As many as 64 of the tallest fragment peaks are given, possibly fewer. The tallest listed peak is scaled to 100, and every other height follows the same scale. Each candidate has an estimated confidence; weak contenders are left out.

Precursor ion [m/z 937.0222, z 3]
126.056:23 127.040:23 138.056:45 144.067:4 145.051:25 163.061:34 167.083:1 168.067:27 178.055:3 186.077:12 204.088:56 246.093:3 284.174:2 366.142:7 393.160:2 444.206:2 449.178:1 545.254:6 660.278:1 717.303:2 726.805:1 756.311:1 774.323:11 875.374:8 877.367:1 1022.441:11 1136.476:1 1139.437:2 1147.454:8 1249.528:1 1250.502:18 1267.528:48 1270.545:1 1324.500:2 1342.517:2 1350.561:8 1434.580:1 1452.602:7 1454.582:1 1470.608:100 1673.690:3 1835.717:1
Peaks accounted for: HexNAc fragment = 138.056, HexNAc fragment = 144.067, HexNAc-2H2O = 168.067, HexNAc-H2O = 186.077, HexNAc = 204.088, b2 = 246.093, y2 = 284.174, HexHexNAc = 366.142, b3 = 393.160, y3 = 444.206, y4 = 545.254, y5 = 660.278, y6 = 717.303, y7-H2O = 756.311, y7 = 774.323, y8 = 875.374, y9 = 1022.441, y10 = 1136.476, Y0 = 1267.528, Y1 = 1470.608, Y2 = 1673.690
Leading candidate: MN[Glycan:HexNAc2Hex7]FTGGDTC[Carbamidomethyl]HK picked at isotope +1 [highly likely, 90%]
Chemical formula: C109H174N18O63S2; Theoretical neutral mass: 2807.0407 Da; Intensity explained: 68%; Protein match: Cation-independent mannose-6-phosphate receptor (IGF2R, P11717); Taxon: Homo sapiens

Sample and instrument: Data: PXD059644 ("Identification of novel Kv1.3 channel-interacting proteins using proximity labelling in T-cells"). Taxon: Homo sapiens. Experimental condition: strain: Jurkat clone E6-1; material: cells; medium: RPMI-1640 with 10% FBS. The proteins were cleaved with trypsin. The peptides were measured on Q Exactive. Charge deconvolution was applied to those fragments whose charge was readable.